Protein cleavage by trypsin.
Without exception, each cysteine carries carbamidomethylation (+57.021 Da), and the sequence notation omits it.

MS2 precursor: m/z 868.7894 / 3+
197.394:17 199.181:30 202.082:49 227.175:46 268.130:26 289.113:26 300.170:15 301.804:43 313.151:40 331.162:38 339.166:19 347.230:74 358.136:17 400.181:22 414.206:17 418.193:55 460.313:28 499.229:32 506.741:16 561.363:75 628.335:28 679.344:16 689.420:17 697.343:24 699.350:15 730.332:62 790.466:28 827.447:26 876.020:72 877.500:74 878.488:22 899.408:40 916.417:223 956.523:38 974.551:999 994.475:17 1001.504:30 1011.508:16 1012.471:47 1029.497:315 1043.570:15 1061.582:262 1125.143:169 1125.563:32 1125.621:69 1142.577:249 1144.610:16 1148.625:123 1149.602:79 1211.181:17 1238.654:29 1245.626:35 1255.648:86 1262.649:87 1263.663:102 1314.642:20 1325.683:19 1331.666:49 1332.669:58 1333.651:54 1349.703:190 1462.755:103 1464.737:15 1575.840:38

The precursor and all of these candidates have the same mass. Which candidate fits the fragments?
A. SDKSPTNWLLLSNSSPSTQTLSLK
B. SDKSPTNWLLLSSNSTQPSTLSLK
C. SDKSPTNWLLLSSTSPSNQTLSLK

It's A: SDKSPTNWLLLSNSSPSTQTLSLK.

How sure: high
Fragment assignments:
347.230	y3 +SLK
460.313	y4 +L
561.363	y5 +T
689.420	y6 +Q
790.466	y7 +T
877.500	y8 +S
974.551	y9 +P
1061.582	y10 +S
1148.625	y11 +S
1262.649	y12 +N
1349.703	y13 +S
1462.755	y14 +L
1575.840	y15 +L
331.162	b3 +SDK
418.193	b4 +S
730.332	b7 +PTN
916.417	b8 +W
1029.497	b9 +L
1142.577	b10 +L
1255.648	b11 +L
628.335	b11 2+
956.523	y9-H2O
1043.570	y10-H2O
1245.626	y12-NH3
1331.666	y13-H2O
1332.669	y13-NH3
313.151	b3-H2O
400.181	b4-H2O
1011.508	b9-H2O
1012.471	b9-NH3
506.741	b9-NH3 2+
1125.563	b10-NH3
1238.654	b11-NH3
1325.683	b12-NH3
1001.504	a9
199.181	internal LL-CO
202.082	internal SN
227.175	internal LL
289.113	internal SNS
300.170	internal WL
499.229	internal PTNW
1263.663	y12 isotope